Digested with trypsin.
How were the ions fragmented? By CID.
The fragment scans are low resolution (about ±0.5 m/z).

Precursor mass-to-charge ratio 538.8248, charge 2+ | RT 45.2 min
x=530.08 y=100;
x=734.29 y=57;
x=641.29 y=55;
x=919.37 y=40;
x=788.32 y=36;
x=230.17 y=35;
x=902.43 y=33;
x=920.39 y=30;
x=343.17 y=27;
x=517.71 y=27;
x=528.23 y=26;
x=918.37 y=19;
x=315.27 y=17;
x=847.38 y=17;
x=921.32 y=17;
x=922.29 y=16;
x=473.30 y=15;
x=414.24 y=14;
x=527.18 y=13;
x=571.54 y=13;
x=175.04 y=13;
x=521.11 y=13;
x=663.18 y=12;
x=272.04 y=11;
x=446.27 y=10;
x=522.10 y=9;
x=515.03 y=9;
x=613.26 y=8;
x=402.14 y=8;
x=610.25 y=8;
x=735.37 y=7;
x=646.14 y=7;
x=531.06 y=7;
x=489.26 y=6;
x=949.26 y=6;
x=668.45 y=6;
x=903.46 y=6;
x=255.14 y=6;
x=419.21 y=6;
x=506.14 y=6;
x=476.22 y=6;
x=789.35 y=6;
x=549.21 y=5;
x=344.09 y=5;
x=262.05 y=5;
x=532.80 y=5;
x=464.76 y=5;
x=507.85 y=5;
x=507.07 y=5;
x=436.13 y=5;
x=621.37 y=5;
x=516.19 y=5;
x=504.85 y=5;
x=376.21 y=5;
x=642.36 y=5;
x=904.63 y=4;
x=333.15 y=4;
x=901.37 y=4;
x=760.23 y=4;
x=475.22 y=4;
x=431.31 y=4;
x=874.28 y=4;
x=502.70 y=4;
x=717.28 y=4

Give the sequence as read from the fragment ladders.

From precursor m/z 538.8248 and charge 2+, the neutral mass comes to 1075.635 Da.

y-ion ladder, read starting at the C-terminus, from H2O plus a proton (19.018):
y1 175.04: +156.02 = R
y3 436.13: +261.09 = perhaps C(+57.02) + T, or F + N, or M(+15.99) + N (order unknown)
y4 549.21: +113.08 = L/I
y5 663.18: +113.97 = N
y6 734.29: +71.11 = A
Going from the last y ion to the whole peptide (MH+): 342.35 = L/I with the terminal +229.16

Start at 1.007 (a proton) and follow the b series from the N-terminus:
b1 343.17: +342.16 = L/I with the terminal +229.16
b2 414.24: +71.07 = A
b3 528.23: +113.99 = N
b4 641.29: +113.06 = L/I
b5 788.32: +147.03 = F
b6 902.43: +114.11 = N
Difference between MH+ less water and the last b ion: 156.20 = R

Peptide match [TMT6plex]-IANLFNR; calc. mass 1075.634 Da. The mass differences alone cannot distinguish L from I.

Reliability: 0.99
Annotation:
prec-18(2+): 530.08
y6: 734.29
b4: 641.29
b5: 788.32
b6: 902.43
b1: 343.17
b3: 528.23
a1: 315.27
b2: 414.24
y1: 175.04
y5: 663.18
y2-17: 272.04
y6 13C: 735.37
y5-17: 646.14
b6 13C: 903.46
y3-17: 419.21
b5 13C: 789.35
y4: 549.21
y3: 436.13
b4 13C: 642.36
y6-17: 717.28